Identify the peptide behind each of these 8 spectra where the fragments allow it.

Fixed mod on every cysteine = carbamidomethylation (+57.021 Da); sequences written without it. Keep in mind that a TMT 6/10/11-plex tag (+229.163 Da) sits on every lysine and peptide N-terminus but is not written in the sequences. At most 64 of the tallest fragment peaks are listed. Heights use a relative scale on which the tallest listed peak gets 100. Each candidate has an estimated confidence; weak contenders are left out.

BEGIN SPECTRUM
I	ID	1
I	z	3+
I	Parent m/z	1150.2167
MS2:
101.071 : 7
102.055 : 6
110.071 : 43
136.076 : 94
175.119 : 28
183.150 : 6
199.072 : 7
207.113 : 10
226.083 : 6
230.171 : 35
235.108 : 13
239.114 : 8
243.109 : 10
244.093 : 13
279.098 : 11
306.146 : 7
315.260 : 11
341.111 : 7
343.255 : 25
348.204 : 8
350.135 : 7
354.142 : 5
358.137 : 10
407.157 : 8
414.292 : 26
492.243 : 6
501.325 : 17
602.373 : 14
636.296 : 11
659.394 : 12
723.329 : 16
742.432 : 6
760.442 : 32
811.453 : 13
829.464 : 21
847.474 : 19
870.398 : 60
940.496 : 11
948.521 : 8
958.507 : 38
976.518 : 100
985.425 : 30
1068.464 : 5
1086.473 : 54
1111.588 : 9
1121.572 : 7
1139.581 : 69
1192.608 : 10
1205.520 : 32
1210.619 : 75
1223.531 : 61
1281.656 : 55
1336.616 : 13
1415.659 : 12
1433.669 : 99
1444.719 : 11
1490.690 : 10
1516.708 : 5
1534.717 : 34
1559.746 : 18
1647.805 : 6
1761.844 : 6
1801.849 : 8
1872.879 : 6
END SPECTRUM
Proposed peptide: LASTGTSEYAAYDQNITPLHTDFSGSSTER [very high, 99%]
Modifications: only the fixed ones
Elemental formula: C145[13C]4H227N38[15N]O55
Residues the ladder does not order: G25-S26, S27-E29
Peak annotations:
| m/z | ion |
|---|---|
| 175.12 | y1 |
| 492.24 | y4 |
| 636.30 | y6 |
| 723.33 | y7 |
| 870.40 | y8 |
| 985.43 | y9 |
| 1086.47 | y10 |
| 1223.53 | y11 |
| 1336.62 | y12 |
| 1433.67 | y13 |
| 1534.72 | y14 |
| 1647.81 | y15 |
| 1761.84 | y16 |
| 343.26 | b1 |
| 414.29 | b2 |
| 501.33 | b3 |
| 602.37 | b4 |
| 659.39 | b5 |
| 760.44 | b6 |
| 847.47 | b7 |
| 976.52 | b8 |
| 1139.58 | b9 |
| 1210.62 | b10 |
| 1281.66 | b11 |
| 1444.72 | b12 |
| 1559.75 | b13 |
| 1801.85 | b15 |
| 1068.46 | y10-H2O |
| 1205.52 | y11-H2O |
| 1415.66 | y13-H2O |
| 1516.71 | y14-H2O |
| 1872.88 | y17-NH3 |
| 742.43 | b6-H2O |
| 829.46 | b7-H2O |
| 958.51 | b8-H2O |
| 1121.57 | b9-H2O |
| 1192.61 | b10-H2O |
| 315.26 | a1 |
| 948.52 | a8 |
| 1111.59 | a9 |
| 207.11 | internal YA-CO |
| 235.11 | internal YA |
| 239.11 | internal HT |
| 243.11 | internal QN |
| 244.09 | internal DQ |
| 279.10 | internal YD |
| 306.15 | internal YAA |
| 348.20 | internal PLH |
| 350.14 | internal AYD |
| 354.14 | internal HTD |
| 358.14 | internal DQN |
| 407.16 | internal YDQ |
| 101.07 | immonium Q |
| 102.06 | immonium E |
| 110.07 | immonium H |
| 136.08 | immonium Y |
| 230.17 | cleaved tag |

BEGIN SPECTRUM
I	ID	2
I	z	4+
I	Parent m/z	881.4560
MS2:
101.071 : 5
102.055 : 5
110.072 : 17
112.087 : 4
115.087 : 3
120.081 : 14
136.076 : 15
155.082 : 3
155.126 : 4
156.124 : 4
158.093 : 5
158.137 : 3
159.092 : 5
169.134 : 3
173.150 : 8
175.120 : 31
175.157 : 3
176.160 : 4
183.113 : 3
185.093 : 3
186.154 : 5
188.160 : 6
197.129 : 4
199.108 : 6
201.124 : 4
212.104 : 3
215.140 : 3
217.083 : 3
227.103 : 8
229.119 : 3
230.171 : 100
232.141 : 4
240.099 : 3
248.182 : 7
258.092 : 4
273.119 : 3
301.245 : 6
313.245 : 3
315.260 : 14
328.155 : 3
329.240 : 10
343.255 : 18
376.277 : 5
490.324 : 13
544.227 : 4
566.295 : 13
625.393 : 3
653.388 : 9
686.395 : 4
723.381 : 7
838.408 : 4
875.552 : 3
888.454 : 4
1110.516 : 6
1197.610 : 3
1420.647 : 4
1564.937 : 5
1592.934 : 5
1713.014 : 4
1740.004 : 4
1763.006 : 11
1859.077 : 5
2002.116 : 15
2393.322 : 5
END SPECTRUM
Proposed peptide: MMTKKPGMFFNPEESELDLTYGNR [low, 60%]
Peak annotations:
| m/z | ion |
|---|---|
| 175.12 | y1 |
| 723.38 | y6 |
| 838.41 | y7 |
| 1592.93 | b8 |
| 1740.00 | b9 |
| 158.09 | y1-NH3 |
| 1564.94 | a8 |
| 102.06 | immonium E |
| 112.09 | immonium R-NH3 |
| 120.08 | immonium F |
| 136.08 | immonium Y |
| 230.17 | cleaved tag |

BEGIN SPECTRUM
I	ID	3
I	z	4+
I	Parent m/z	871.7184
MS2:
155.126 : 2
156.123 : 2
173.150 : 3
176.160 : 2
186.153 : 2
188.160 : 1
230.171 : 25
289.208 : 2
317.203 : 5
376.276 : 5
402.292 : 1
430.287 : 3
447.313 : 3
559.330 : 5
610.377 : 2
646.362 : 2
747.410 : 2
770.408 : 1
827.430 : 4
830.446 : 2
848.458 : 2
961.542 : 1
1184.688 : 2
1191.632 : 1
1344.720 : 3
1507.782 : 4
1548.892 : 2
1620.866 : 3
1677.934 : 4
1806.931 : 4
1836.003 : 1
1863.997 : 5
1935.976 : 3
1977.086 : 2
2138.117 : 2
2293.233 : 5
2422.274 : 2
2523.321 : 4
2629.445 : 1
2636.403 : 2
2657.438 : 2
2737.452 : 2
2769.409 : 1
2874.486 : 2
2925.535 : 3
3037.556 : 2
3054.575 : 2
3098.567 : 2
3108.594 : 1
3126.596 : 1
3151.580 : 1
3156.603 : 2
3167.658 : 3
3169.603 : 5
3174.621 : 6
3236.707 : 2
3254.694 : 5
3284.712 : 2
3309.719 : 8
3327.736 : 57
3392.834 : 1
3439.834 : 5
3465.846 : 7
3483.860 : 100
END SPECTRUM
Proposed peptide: SLESTTLTEKEGEIYCKGCYAK [very high, 99%]
Modifications: only the fixed ones
Elemental formula: C141[13C]16H255N31[15N]4O48S2
Residues the ladder does not order: G12-E13
Peak annotations:
| m/z | ion |
|---|---|
| 376.28 | y1 |
| 447.31 | y2 |
| 610.38 | y3 |
| 770.41 | y4 |
| 827.43 | y5 |
| 1184.69 | y6 |
| 1344.72 | y7 |
| 1507.78 | y8 |
| 1620.87 | y9 |
| 1806.93 | y11 |
| 1935.98 | y12 |
| 2293.23 | y13 |
| 2422.27 | y14 |
| 2523.32 | y15 |
| 2636.40 | y16 |
| 2737.45 | y17 |
| 2925.54 | y19 |
| 3054.58 | y20 |
| 3167.66 | y21 |
| 317.20 | b1 |
| 430.29 | b2 |
| 559.33 | b3 |
| 646.36 | b4 |
| 747.41 | b5 |
| 848.46 | b6 |
| 961.54 | b7 |
| 1191.63 | b9 |
| 1548.89 | b10 |
| 1677.93 | b11 |
| 1864.00 | b13 |
| 1977.09 | b14 |
| 2657.44 | b17 |
| 2874.49 | b19 |
| 3037.56 | b20 |
| 3108.59 | b21 |
| 830.45 | b6-H2O |
| 289.21 | a1 |
| 402.29 | a2 |
| 1836.00 | a13 |
| 2629.45 | a17 |
| 3483.86 | p |
| 230.17 | cleaved tag |

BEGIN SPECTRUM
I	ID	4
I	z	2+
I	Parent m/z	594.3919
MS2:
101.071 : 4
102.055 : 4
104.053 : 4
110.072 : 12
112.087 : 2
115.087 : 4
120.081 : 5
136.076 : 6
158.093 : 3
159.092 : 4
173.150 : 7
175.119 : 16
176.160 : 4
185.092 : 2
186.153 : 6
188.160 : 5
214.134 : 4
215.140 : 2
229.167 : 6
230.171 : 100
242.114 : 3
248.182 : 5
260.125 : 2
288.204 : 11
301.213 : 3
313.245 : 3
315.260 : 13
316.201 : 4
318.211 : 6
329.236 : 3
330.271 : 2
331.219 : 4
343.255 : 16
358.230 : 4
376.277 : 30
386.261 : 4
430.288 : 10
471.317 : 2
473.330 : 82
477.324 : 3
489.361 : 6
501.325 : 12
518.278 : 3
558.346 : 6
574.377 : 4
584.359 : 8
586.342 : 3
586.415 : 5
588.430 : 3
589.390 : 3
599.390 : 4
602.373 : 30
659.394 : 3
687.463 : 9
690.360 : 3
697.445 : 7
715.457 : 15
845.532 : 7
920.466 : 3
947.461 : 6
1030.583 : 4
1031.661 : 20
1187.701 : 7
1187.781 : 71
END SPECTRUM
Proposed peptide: ISATIPK [moderate, 80%]; LSATIPK [very low, 15%]
The sequence fits with Ile and with Leu.
Peak annotations, taking the likeliest candidate:
| m/z | ion |
|---|---|
| 376.28 | y1 |
| 473.33 | y2 |
| 586.42 | y3 |
| 687.46 | y4 |
| 845.53 | y6 |
| 343.26 | b1 |
| 430.29 | b2 |
| 501.33 | b3 |
| 602.37 | b4 |
| 715.46 | b5 |
| 584.36 | b4-H2O |
| 697.45 | b5-H2O |
| 315.26 | a1 |
| 574.38 | a4 |
| 1187.78 | p |
| 242.11 | internal SAT-H2O |
| 260.13 | internal SAT |
| 230.17 | cleaved tag |

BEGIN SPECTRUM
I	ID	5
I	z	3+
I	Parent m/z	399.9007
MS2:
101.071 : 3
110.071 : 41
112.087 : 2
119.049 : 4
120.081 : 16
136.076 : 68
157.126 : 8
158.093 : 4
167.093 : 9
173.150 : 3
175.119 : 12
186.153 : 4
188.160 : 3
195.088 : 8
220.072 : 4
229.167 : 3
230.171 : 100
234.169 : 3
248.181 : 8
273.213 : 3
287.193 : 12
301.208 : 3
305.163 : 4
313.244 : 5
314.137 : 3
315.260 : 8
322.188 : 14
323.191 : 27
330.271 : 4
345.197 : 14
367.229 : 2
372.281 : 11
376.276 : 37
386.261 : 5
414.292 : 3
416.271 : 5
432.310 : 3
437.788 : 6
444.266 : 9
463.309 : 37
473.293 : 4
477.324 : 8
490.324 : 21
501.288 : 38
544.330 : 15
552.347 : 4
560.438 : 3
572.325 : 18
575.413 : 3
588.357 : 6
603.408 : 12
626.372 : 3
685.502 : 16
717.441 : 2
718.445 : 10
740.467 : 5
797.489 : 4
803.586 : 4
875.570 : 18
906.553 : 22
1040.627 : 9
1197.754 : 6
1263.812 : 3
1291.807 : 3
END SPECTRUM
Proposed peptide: DVGAYSK [very high, 98%]
Modifications: only the fixed ones
Elemental formula: C48[13C]8H90N10[15N]2O16
Residues the ladder does not order: none
Peak annotations:
| m/z | ion |
|---|---|
| 376.28 | y1 |
| 463.31 | y2 |
| 626.37 | y3 |
| 345.20 | b1 |
| 444.27 | b2 |
| 501.29 | b3 |
| 572.33 | b4 |
| 416.27 | a2 |
| 473.29 | a3 |
| 544.33 | a4 |
| 136.08 | immonium Y |
| 230.17 | cleaved tag |

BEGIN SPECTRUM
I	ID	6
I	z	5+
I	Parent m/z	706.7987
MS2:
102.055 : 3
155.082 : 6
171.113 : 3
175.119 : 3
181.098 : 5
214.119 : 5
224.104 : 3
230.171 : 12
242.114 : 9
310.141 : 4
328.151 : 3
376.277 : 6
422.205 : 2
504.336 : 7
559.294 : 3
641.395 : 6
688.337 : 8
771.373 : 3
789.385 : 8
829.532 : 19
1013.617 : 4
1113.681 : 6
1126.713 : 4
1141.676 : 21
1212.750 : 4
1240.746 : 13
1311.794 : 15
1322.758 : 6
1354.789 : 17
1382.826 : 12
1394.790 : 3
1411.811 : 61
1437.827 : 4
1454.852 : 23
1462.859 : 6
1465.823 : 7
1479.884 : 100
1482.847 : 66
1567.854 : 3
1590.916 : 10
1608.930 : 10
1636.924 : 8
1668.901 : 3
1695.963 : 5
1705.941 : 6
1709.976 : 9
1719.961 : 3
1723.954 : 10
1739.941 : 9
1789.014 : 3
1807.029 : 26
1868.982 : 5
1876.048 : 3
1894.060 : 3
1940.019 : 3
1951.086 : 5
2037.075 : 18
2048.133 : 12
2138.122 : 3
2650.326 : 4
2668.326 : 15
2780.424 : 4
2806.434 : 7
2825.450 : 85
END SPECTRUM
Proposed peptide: NQKPSQVNGAPGSPTEPAGQKQHQK [very high, 99%]
Modifications: only the fixed ones
Elemental formula: C141[13C]16H257N41[15N]4O46
Residues the ladder does not order: N1-K3, P4-S5, G19-Q20, K21-Q22
Peak annotations:
| m/z | ion |
|---|---|
| 376.28 | y1 |
| 504.34 | y2 |
| 641.40 | y3 |
| 1126.71 | y5 |
| 1311.79 | y7 |
| 1382.83 | y8 |
| 1479.88 | y9 |
| 1608.93 | y10 |
| 1709.98 | y11 |
| 1807.03 | y12 |
| 1894.06 | y13 |
| 1951.09 | y14 |
| 2048.13 | y15 |
| 829.53 | b3 |
| 1013.62 | b5 |
| 1141.68 | b6 |
| 1240.75 | b7 |
| 1354.79 | b8 |
| 1411.81 | b9 |
| 1482.85 | b10 |
| 1636.92 | b12 |
| 1723.95 | b13 |
| 1462.86 | y9-NH3 |
| 1590.92 | y10-H2O |
| 1789.01 | y12-H2O |
| 1876.05 | y13-H2O |
| 1394.79 | b9-NH3 |
| 1465.82 | b10-NH3 |
| 1705.94 | b13-H2O |
| 1113.68 | a6 |
| 1212.75 | a7 |
| 1454.85 | a10 |
| 1695.96 | a13 |
| 155.08 | internal PG |
| 214.12 | internal VN |
| 224.10 | internal PGS-H2O |
| 242.11 | internal PGS |
| 310.14 | internal PTE-H2O |
| 328.15 | internal PTE |
| 102.06 | immonium E |
| 230.17 | cleaved tag |

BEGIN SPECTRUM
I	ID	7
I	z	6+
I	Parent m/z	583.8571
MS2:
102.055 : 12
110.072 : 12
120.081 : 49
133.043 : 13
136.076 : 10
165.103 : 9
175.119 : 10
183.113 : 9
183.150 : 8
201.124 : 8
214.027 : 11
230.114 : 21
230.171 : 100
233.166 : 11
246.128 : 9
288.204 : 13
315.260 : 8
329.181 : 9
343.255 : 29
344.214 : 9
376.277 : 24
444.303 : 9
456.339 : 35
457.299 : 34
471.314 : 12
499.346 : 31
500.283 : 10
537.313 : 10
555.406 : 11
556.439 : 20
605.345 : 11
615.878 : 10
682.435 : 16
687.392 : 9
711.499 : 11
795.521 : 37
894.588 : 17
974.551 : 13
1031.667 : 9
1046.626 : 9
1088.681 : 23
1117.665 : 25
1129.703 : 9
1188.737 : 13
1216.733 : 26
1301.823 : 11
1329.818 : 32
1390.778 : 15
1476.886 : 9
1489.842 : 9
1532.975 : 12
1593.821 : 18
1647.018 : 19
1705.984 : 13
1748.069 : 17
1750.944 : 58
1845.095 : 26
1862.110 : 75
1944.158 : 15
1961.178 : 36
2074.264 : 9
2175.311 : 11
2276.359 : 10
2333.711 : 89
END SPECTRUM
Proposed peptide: LLEPLVTQVTTLVNTNSKGPSNKK [very high, 99%]
Modifications: only the fixed ones
Elemental formula: C145[13C]16H277N35[15N]4O45
Residues the ladder does not order: E3-P4, T7-V9, S17-K18, P20-K23
Peak annotations:
| m/z | ion |
|---|---|
| 376.28 | y1 |
| 1031.67 | y5 |
| 1088.68 | y6 |
| 1532.98 | y8 |
| 1647.02 | y9 |
| 1748.07 | y10 |
| 1862.11 | y11 |
| 1961.18 | y12 |
| 2074.26 | y13 |
| 2175.31 | y14 |
| 2276.36 | y15 |
| 343.26 | b1 |
| 456.34 | b2 |
| 682.44 | b4 |
| 795.52 | b5 |
| 894.59 | b6 |
| 1845.10 | y11-NH3 |
| 1944.16 | y12-NH3 |
| 315.26 | a1 |
| 329.18 | internal VTQ |
| 102.06 | immonium E |
| 230.17 | cleaved tag |

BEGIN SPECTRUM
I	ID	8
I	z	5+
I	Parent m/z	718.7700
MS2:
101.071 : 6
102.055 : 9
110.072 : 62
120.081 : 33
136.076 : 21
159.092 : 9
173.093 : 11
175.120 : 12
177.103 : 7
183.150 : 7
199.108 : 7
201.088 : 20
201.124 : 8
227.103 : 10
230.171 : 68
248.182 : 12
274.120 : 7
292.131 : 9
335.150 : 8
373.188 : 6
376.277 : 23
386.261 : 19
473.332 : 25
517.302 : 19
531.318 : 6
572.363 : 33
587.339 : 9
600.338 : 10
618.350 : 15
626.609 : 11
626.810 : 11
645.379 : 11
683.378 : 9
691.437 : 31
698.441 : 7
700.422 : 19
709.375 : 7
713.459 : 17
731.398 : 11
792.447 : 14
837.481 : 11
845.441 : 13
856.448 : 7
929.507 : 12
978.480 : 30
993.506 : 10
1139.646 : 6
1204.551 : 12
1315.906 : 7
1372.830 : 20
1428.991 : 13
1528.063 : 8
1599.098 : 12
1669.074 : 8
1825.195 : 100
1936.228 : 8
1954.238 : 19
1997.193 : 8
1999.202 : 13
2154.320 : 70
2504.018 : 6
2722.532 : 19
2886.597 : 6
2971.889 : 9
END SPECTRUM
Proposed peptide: GVMTTGSDIGFSVIQAHDVQNPLHFGEM(+15.99)K [high, 90%]
Modifications: oxidation on M28
Elemental formula: C152[13C]8H251N39[15N]2O48S2
Residues the ladder does not order: G1-V2, T5-D8, I9-L23, G26-M28
Peak annotations:
| m/z | ion |
|---|---|
| 376.28 | y1 |
| 709.38 | y4 |
| 856.45 | y5 |
| 993.51 | y6 |
| 386.26 | b2 |
| 517.30 | b3 |
| 618.35 | b4 |
| 978.48 | b8 |
| 645.38 | y4-CH4SO |
| 792.45 | y5-CH4SO |
| 929.51 | y6-CH4SO |
| 1139.65 | y8-CH4SO |
| 600.34 | b4-H2O |
| 845.44 | b7-H2O |
| 274.12 | internal GFS-H2O |
| 292.13 | internal GFS |
| 101.07 | immonium Q |
| 102.06 | immonium E |
| 110.07 | immonium H |
| 120.08 | immonium F |
| 230.17 | cleaved tag |

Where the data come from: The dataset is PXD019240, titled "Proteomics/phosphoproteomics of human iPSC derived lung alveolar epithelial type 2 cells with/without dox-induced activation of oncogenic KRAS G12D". The sample material stems from Homo sapiens. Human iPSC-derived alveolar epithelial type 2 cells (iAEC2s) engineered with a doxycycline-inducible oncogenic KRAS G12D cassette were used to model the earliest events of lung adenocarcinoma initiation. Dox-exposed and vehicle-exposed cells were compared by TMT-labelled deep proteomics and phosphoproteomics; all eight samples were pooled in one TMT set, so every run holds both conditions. The protease used was trypsin. The mass spectrometer used for acquisition was Q Exactive HF-X. Fragment peaks have been charge-reduced to 1+ wherever their charge could be determined.